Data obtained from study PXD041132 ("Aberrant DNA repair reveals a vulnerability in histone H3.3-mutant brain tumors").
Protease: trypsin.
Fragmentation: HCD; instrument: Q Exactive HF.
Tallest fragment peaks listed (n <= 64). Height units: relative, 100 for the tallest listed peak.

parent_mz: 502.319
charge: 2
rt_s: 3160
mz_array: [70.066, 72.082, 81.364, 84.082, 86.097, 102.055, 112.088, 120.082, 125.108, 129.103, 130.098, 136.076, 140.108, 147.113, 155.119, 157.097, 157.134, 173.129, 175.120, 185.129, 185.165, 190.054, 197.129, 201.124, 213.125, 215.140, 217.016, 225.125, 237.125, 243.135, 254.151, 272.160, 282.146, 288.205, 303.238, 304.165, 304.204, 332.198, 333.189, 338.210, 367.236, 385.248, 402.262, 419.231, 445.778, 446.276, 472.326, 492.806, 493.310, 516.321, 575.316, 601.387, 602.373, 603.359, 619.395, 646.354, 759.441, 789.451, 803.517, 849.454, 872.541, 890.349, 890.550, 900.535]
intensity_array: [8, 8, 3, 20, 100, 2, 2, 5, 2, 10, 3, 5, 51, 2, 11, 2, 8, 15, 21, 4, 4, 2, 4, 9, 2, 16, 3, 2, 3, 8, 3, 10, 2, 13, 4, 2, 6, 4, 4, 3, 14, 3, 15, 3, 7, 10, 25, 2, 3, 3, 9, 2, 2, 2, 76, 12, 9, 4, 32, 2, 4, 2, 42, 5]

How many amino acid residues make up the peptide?
Residues: 7.

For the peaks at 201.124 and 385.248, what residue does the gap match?
The residue mass of lysine (K) with propionylation is 184.121, which matches the gap of 184.124.

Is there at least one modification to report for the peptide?
Yes, it is modified: propionylation on K3 and propionylation on K5.

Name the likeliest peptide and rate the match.
LSK(prop)FK(prop)IR, 0.90

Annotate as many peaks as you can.
immonium L/I 86.10; y4 619.40; y6 890.55; y5 803.52; y3 472.33; y1 175.12; y5²⁺ 402.26; a2 173.13; b3-H2O 367.24; y2 288.21; internal SK(prop) 272.16; b2 201.12; y6²⁺ 445.78; internal K(prop)F-CO 304.20; immonium F 120.08; y6-H2O 872.54; internal K(prop)F 332.20; b3 385.25; internal K(prop)FK(prop) 516.32; internal SK(prop)-H2O 254.15; internal SK(prop)F 419.23; prec-H2O²⁺ 493.31; immonium R-NH3 112.09; y4-H2O 601.39; y4-NH3 602.37

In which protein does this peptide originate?
Actin-related protein 2 (ACTR2, P61160), residues 337 to 343.

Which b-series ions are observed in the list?
b2 and b3.